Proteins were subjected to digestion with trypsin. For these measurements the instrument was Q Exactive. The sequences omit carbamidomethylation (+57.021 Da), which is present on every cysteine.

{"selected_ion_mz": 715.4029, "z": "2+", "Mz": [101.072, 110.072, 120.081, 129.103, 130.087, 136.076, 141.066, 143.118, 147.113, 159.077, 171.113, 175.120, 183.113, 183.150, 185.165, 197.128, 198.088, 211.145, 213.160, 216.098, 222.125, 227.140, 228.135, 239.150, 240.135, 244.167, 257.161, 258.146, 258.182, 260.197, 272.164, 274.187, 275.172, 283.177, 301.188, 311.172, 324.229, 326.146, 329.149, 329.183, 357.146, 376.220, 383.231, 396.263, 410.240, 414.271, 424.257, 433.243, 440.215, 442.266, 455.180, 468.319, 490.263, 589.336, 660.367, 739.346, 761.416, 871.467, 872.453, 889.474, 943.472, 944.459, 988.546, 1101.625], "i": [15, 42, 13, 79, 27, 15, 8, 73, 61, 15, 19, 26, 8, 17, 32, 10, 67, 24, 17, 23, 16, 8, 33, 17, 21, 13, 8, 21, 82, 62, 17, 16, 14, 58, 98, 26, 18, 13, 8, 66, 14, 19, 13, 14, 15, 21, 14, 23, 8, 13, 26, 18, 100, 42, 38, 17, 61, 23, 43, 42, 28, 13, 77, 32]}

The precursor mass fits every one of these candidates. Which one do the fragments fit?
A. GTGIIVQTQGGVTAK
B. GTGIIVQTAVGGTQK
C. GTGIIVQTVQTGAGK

Answer: B
b and y ions with a match: 10 for A, 15 for B and 12 for C.

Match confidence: very strong, 99%
Peaks accounted for:
* 101.072 = immonium Q
* 129.103 = y1-H2O
* 130.087 = y1-NH3
* 141.066 = b2-H2O
* 143.118 = int(GI-CO)
* 147.113 = y1
* 159.077 = b2
* 171.113 = int(GI)
* 185.165 = int(IV-CO)
* 198.088 = b3-H2O
* 213.160 = int(IV)
* 216.098 = b3
* 228.135 = int(VQ)
* 257.161 = y2-H2O
* 258.146 = y2-NH3
* 275.172 = y2
* 301.188 = a4
* 311.172 = b4-H2O
* 329.183 = b4
* 376.220 = y3
* 414.271 = a5
* 424.257 = b5-H2O
* 433.243 = y4
* 442.266 = b5
* 490.263 = y5
* 589.336 = y6
* 660.367 = y7
* 761.416 = y8
* 871.467 = y9-H2O
* 872.453 = y9-NH3
* 889.474 = y9
* 988.546 = y10
* 1101.625 = y11